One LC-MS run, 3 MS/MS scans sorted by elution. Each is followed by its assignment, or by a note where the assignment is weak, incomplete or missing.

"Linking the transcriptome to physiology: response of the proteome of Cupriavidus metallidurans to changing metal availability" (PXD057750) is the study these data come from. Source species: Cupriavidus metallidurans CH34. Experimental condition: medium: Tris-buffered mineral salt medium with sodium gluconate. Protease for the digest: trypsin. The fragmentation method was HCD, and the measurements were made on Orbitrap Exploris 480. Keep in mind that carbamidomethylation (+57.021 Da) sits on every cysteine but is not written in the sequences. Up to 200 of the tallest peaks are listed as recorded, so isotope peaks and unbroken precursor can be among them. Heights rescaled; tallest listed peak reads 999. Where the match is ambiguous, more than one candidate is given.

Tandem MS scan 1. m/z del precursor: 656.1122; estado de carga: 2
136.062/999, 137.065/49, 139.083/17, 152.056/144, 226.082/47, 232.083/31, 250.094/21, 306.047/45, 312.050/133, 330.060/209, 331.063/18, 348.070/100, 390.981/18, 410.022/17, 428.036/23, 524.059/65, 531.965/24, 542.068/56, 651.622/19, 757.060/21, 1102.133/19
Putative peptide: not identified

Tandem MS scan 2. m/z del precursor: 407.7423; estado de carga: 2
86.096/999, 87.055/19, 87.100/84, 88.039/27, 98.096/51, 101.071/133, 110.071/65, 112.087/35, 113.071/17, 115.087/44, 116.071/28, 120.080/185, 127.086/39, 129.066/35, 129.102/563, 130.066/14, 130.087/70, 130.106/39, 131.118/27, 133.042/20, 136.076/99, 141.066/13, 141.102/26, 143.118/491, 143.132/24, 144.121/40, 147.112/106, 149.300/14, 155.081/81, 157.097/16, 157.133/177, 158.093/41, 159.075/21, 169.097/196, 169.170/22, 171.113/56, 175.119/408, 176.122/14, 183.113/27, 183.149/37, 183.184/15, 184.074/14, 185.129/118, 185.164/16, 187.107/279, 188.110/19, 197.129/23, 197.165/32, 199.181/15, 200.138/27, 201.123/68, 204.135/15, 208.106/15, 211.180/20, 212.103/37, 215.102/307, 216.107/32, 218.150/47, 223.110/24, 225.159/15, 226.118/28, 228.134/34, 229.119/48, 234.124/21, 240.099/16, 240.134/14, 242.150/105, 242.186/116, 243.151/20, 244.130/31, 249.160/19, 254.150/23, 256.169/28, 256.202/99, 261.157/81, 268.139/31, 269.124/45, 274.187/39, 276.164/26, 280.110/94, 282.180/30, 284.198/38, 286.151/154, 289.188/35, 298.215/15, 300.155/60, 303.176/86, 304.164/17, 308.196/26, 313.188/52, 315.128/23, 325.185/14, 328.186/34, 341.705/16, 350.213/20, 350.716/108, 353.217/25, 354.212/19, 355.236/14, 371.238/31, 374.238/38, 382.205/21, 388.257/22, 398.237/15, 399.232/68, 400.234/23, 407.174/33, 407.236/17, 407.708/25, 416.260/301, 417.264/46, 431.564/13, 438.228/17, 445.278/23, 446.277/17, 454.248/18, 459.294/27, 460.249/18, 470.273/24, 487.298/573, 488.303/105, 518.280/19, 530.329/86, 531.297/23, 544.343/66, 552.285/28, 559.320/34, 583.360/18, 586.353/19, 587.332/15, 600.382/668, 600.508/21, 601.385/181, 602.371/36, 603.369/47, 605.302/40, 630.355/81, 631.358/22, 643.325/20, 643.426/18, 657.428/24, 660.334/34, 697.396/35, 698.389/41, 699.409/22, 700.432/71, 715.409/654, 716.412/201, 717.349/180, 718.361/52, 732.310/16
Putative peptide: VDLALQR (prob. 95%)
Theoretical neutral mass: 813.4709 Da
Precursor mass error: -1.0 ppm
Bond coverage: 6 of 6
Protein: AMP nucleosidase (amn, Q1LAT2)
Residues: 191-197
Peaks accounted for:
y1	175.119
y2	303.176
y3	416.260
y4	487.298
y5	600.382
y6	715.409
b2	215.102
b3	328.186
y1-NH3	158.093
y2-NH3	286.151
y4-NH3	470.273
y5-NH3	583.360
y6-H2O	697.396
y6-NH3	698.389
a2	187.107
precursor-NH3²⁺	399.232
int. LA-CO	157.133
int. LA	185.129
int. DL-CO	201.123
int. DL	229.119
int. LQ	242.150
int. LAL	298.215
int. DLA	300.155
int. ALQ	313.188
immonium L/I	86.096
immonium D	88.039
immonium Q	101.071
immonium R-NH3	112.087
immonium L/I M+1	87.100
y1 M+1	176.122
a2 M+1	188.110
b2 M+1	216.107
int. LQ M+1	243.151
y3 M+1	417.264
y4 M+1	488.303
y5 M+1	601.385
y6 M+1	716.412

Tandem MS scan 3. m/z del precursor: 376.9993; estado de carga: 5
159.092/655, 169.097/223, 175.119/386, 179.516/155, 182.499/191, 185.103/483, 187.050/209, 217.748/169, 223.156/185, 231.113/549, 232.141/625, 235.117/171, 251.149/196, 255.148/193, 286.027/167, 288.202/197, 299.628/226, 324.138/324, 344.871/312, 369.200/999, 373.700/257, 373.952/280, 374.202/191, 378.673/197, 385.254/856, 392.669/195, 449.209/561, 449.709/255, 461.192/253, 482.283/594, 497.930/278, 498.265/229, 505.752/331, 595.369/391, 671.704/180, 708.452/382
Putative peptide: EFLHDAHHWLILHGR (prob. 99%)
Theoretical neutral mass: 1879.9594 Da
Precursor mass error: +0.4 ppm
Bond coverage: 7 of 14
Protein: Endonuclease III (nth, Q1LPM6)
Residues: 170-184
Peaks accounted for:
y1	175.119
y2	232.141
y3	369.200
y3²⁺	185.103
y4	482.283
y5	595.369
y6	708.452
y12³⁺	497.930
int. LH-CO	223.156
int. LH	251.149
int. HDAH	461.192
immonium W	159.092
y12³⁺ M+1	498.265